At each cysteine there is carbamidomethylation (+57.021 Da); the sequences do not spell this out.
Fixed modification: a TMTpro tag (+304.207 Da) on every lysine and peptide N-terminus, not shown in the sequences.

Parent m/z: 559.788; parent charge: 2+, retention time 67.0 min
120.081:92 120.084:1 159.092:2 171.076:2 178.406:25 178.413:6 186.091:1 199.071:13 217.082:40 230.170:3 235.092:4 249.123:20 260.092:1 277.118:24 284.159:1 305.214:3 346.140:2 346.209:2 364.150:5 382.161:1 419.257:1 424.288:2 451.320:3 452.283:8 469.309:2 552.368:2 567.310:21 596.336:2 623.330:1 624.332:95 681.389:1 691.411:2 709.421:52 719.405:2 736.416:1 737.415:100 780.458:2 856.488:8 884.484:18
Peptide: FDGIFES (95%)
Chemical formula: C46[13C]7H76N8[15N]2O16 | Backbone bonds with an ion: 5 of 6 | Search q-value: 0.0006 | Species: Homo sapiens | Precursor neutral mass: 1117.561 Da
Explained peaks:
235.092  y2
382.161  y3
452.283  b1
567.310  b2
624.332  b3
737.415  b4
884.484  b5
217.082  y2-H2O
364.150  y3-H2O
719.405  b4-H2O
424.288  a1
596.336  a3
709.421  a4
856.488  a5
249.123  FE-CO internal
277.118  FE internal
120.081  immonium F
305.214  whole tag

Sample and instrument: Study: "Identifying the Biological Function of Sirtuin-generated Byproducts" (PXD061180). Sample origin: Homo sapiens. Recorded for this sample: strain: HCT116; material: cell lysate; extract: soluble fraction after 48-58 °C heat gradient; multiplexed treatments: water control, O-acetyl-ADP-ribose, ADP-ribose, nicotinamide, NAD, AMP (1 mM each). Digest: trypsin. Peptides were fragmented with HCD and the spectra were recorded on Orbitrap Fusion Lumos.